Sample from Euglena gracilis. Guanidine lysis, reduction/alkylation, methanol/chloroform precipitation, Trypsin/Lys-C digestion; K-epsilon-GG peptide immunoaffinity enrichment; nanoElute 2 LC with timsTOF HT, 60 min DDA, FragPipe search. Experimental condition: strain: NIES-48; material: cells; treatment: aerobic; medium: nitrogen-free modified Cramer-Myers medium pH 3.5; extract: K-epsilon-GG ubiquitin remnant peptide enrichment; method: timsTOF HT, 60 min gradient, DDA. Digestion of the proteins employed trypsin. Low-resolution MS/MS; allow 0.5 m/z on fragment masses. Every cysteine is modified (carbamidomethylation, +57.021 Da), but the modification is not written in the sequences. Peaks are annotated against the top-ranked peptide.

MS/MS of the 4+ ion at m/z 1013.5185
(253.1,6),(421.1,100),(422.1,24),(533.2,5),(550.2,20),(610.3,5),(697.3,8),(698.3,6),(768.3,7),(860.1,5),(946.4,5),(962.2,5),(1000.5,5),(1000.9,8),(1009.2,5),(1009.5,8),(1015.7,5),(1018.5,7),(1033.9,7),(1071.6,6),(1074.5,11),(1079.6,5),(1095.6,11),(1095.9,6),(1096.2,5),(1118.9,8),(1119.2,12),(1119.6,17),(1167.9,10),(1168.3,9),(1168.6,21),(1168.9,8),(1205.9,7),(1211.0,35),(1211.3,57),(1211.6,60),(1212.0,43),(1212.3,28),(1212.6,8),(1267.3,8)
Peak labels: [(253.1, "y2"), (421.1, "y4"), (550.2, "y5"), (697.3, "y6"), (768.3, "y7"), (1212.0, "y22^2+"), (610.3, "b5"), (1018.5, "b9"), (1095.6, "b30^3+"), (1167.9, "b32^3+"), (1211.3, "b33^3+"), (1000.5, "b9-H2O"), (1119.2, "y31^3+ or b31^3+"), (422.1, "y4 isotope")]
Leading candidate: IHFVLSSYAPIISAEKAYHEQLSVAEITNAAFEPASM(ox)
Confidence in the match: fairly confident
Theoretical neutral mass: 4050.0085 Da
Explained intensity: 51%
Measured neutral mass: 4050.045 Da